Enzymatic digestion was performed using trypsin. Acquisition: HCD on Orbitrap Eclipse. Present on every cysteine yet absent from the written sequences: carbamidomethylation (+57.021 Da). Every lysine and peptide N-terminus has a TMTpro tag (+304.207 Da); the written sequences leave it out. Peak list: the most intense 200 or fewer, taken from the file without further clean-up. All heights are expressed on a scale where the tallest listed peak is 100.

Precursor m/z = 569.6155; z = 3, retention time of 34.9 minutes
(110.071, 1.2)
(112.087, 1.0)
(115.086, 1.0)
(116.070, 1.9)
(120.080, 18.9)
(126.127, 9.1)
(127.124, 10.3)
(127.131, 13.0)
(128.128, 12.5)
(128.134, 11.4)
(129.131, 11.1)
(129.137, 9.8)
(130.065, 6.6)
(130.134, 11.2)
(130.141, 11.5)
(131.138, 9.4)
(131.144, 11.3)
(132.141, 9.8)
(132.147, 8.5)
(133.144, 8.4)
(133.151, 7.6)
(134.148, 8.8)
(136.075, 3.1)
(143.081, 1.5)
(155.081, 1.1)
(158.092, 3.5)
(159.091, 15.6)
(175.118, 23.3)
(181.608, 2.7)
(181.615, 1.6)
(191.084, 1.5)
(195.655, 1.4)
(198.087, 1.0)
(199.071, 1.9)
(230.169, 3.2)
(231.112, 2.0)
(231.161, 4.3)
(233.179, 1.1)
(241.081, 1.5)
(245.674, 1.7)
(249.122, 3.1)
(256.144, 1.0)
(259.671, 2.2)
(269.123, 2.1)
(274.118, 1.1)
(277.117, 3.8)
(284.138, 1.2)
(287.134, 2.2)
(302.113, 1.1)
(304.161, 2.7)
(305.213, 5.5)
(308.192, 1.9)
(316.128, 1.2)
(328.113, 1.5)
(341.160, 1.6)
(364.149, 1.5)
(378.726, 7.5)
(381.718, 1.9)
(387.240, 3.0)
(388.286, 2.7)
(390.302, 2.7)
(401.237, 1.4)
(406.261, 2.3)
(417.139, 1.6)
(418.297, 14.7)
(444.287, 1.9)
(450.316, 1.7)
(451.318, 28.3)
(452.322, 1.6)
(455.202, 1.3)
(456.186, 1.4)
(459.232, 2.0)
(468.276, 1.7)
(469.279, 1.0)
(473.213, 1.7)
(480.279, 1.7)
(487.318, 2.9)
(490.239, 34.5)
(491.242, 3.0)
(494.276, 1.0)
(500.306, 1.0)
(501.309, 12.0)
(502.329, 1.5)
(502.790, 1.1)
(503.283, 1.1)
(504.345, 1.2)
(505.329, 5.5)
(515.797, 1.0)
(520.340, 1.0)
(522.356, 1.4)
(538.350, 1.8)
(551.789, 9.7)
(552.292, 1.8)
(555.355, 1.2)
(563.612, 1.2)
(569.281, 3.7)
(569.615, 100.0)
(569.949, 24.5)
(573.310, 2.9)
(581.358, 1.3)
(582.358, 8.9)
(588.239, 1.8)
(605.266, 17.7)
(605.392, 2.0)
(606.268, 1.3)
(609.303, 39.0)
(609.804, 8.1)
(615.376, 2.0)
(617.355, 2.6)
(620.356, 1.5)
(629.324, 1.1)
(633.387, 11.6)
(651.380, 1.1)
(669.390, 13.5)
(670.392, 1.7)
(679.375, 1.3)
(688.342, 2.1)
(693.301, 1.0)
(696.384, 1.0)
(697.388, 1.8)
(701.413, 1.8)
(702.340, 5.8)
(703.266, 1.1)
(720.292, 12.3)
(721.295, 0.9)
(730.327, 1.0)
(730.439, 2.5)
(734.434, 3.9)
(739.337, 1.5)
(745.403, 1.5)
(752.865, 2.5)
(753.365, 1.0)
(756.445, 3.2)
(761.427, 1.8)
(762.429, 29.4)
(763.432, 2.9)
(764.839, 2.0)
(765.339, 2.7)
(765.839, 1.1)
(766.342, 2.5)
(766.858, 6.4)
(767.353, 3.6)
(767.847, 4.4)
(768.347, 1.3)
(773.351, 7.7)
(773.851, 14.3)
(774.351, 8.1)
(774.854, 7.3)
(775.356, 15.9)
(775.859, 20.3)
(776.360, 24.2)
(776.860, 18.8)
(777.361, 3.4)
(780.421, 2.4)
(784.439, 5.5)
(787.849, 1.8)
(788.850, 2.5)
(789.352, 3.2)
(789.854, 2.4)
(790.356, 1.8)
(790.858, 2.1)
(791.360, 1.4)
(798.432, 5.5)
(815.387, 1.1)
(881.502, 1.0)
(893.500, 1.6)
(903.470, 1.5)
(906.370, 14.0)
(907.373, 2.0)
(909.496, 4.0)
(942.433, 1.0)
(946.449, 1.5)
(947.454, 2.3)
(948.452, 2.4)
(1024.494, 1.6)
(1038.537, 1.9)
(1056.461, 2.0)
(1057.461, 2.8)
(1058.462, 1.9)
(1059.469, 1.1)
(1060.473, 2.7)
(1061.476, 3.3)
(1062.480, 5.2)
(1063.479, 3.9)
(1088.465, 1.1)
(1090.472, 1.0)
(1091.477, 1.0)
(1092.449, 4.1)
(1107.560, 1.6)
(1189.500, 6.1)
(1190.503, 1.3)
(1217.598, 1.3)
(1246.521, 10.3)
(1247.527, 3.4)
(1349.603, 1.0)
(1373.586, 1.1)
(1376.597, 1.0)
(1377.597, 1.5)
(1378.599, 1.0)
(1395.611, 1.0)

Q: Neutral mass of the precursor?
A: Taking the proton mass 1.00728 off the m/z and then multiplying by 3 gives 1705.825 Da.

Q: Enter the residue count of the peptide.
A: Its length is 10 residues.

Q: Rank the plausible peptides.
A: RGPWWDDWER [firm]

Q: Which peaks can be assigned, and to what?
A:
175.118: y1+
304.161: y2+
490.239: y3+
605.266: y4+
720.292: y5+
906.370: y6+
1092.449: y7+
1189.500: y8+
1246.521: y9+
231.161: b1++
259.671: b2++
401.237: b4++
494.276: b5++
551.789: b6++
1217.598: b7+
609.303: b7++
702.340: b8++
766.858: b9++
158.092: y1-NH3+
287.134: y2-NH3+
473.213: y3-NH3+
588.239: y4-NH3+
703.266: y5-NH3+
501.309: b2-NH3+
784.439: b4-NH3+
563.612: parent-H2O+++
569.615: parent+++
341.160: int. GPW
417.139: int. WDD
112.087: Imm-R-NH3
159.091: Imm-W
305.213: tag ion
126.127: tag reporter
127.124: tag reporter
127.131: tag reporter
128.128: tag reporter
128.134: tag reporter
129.131: tag reporter
129.137: tag reporter
130.134: tag reporter
130.141: tag reporter
131.138: tag reporter
131.144: tag reporter
132.141: tag reporter
132.147: tag reporter
133.144: tag reporter
133.151: tag reporter
134.148: tag reporter
491.242: y3+ iso1
552.292: b6++ iso1
569.949: parent+++ iso1
606.268: y4+ iso1
609.804: b7++ iso1
721.295: y5+ iso1
767.353: b9++ iso1
907.373: y6+ iso1
1190.503: y8+ iso1
1247.527: y9+ iso1

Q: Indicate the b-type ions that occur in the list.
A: b1, b2, b4, b5, b6, b7, b8 and b9.

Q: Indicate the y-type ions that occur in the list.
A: y1, y2, y3, y4, y5, y6, y7, y8 and y9.

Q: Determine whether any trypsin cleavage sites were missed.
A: 1 (after R1).